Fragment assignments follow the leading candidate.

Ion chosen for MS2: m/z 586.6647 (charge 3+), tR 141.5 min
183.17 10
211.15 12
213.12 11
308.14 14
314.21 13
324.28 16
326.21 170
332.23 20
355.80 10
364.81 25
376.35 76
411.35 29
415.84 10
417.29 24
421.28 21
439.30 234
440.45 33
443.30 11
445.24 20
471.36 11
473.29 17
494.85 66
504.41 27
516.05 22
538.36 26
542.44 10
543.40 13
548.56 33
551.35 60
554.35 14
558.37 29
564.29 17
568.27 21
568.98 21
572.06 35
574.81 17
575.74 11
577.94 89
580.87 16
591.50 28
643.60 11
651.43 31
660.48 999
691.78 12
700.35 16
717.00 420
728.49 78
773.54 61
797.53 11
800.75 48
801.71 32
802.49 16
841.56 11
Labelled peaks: 376.35 is y1 +K[TMT6plex], 504.41 is y2 +Q, 591.50 is y3 +S, 728.49 is y4 +H, 364.81 is y4++, 494.85 is y6++ +FI, 538.36 is y7++ +S, 660.48 is y9++ +FP, 717.00 is y10++ +L, 773.54 is y11++ +I, 326.21 is b3 +DPI, 439.30 is b4 +L, 577.94 is y8-H2O++, 651.43 is y9-H2O++, 411.35 is a4, 558.37 is a5, 440.45 is b4 isotope
Match: DPILFPSFIHSQK[TMT6plex]
Confidence: 99%
Modifications: a TMT 6/10/11-plex tag on K13 | Chemical formula: C81[13C]4H129N18[15N]O21 | Cleavages seen: 9 of 12 | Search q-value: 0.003 | Protein's organism: Homo sapiens | Precursor neutral mass: 1756.972 Da

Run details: The sample was obtained from Homo sapiens. Conditions of this sample: run type: fraction series; strain: Jurkat; material: cells; health: T-cell acute lymphoblastic leukemia cell line; time: 4 hours; tmt channels: vehicle (DMSO) x3, ALV1 1 µM, ALV2 1 µM; fraction: 16. The proteins were cleaved with trypsin. Acquisition: CID on Orbitrap Fusion Lumos. Expect fragment mass errors of up to 0.5 m/z.